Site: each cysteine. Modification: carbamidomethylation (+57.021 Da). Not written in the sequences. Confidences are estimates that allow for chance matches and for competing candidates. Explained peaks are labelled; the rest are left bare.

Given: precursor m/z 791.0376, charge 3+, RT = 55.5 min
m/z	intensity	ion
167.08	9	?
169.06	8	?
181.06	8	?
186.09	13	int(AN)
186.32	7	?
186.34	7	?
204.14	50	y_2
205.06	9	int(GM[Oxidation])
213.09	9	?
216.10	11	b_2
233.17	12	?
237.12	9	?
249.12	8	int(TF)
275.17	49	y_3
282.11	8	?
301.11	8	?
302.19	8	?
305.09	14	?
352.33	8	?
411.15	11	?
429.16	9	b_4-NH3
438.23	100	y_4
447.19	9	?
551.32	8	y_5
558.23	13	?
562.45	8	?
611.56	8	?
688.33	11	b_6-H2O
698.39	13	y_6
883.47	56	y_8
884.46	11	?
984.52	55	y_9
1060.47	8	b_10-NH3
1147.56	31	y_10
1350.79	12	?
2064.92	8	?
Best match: QSETFIANEGM[Oxidation]YTGQFIYAGK
Reliability: 90%
PTMs: oxidation on M11
Formula: C106H155N25O35S
Calculated monoisotopic mass: 2370.0838 Da
Share of listed intensity explained: 69%
Backbone bonds with an ion: 9 of 20
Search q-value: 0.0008
Source protein: 60S ribosomal protein L2 (SMACR_08848, A0A8S8ZX45)
Taxon: Sordaria macrospora
Measured neutral mass: 2370.091 Da

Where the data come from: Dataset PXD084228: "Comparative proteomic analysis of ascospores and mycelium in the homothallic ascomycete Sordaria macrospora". Sample from Sordaria macrospora. Recorded for this sample: genotype: wild type; medium: SWG medium. Proteins were cut into peptides with trypsin. Acquisition details: instrument Q Exactive HF, fragmentation HCD.